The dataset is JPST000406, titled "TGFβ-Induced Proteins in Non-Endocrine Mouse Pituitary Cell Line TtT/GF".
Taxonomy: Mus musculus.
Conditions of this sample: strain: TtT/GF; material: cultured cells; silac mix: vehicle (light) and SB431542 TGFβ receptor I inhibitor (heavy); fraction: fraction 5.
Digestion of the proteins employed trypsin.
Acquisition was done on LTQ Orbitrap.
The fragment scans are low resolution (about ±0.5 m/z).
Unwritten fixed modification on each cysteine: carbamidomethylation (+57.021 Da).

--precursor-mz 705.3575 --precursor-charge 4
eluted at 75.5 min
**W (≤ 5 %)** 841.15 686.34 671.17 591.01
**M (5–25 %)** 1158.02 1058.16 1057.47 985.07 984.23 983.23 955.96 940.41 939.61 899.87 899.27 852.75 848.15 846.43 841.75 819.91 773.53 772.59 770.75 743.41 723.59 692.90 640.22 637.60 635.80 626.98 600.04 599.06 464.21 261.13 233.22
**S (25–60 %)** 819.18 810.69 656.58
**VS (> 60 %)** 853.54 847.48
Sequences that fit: {"FIQDSIFGLCPHMTEDNK(+6.02)DLIQGK(+6.02)": "99%"}
PTMs: a heavy SILAC label on K18 and a heavy SILAC label on K24
Monoisotopic mass: 2817.3868 Da
Intensity explained: 48%
From protein: Protein disulfide-isomerase A3 (Pdia3, P27773)
Species: Mus musculus
Measured neutral mass: 2817.401 Da
Assigned peaks:
m/z 233.22: a2
m/z 261.13: b2
m/z 464.21: y8++
m/z 600.04: y15+++
m/z 656.58: y17+++
m/z 686.34: b6-H2O
m/z 743.41: y19+++
m/z 770.75: y13++
m/z 772.59: y20+++
m/z 810.69: y21+++ or y14-H2O++
m/z 819.18: y14++
m/z 853.54: y22+++
m/z 899.27: y15++
m/z 955.96: y16++
m/z 1058.16: y18++
m/z 1158.02: y20++